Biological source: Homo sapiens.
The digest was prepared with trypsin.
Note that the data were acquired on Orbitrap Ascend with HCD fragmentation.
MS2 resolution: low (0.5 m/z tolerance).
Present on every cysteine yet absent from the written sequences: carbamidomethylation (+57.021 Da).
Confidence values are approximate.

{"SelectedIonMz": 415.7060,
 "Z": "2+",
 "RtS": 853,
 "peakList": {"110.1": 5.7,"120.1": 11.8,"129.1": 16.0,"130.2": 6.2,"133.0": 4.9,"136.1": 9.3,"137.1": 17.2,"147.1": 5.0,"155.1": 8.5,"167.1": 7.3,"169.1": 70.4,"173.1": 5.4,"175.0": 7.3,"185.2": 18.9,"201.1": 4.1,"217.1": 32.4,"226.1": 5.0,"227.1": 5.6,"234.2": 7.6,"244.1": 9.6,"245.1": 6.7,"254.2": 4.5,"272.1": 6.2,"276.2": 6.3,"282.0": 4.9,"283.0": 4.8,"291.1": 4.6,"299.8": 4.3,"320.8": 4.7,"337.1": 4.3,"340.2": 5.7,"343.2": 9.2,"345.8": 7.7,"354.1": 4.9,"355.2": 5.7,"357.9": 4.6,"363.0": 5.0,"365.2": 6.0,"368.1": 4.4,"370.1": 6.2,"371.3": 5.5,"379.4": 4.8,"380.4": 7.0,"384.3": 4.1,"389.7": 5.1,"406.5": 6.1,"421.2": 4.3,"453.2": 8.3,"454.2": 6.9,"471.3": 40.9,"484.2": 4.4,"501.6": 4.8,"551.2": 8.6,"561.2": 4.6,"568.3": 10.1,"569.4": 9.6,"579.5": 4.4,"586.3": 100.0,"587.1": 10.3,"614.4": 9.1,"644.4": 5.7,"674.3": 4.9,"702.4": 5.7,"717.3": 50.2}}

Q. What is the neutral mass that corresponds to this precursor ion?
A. 829.397 Da; that is (m/z − 1.00728) times 2.

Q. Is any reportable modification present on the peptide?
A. Yes, modified as follows: a heavy SILAC label on R7.

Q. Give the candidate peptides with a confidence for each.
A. LMDQASR(+10.01)
Confidence in the match: confident
Not ruled out: n/a

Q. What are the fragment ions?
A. 185.2 -> y(1); 217.1 -> a(2); 227.1 -> b(2)-H2O; 254.2 -> y(2)-H2O; 343.2 -> y(3); 453.2 -> y(4)-H2O; 471.3 -> y(4); 568.3 -> y(5)-H2O; 586.3 -> y(5); 587.1 -> y(5) 13C; 717.3 -> y(6)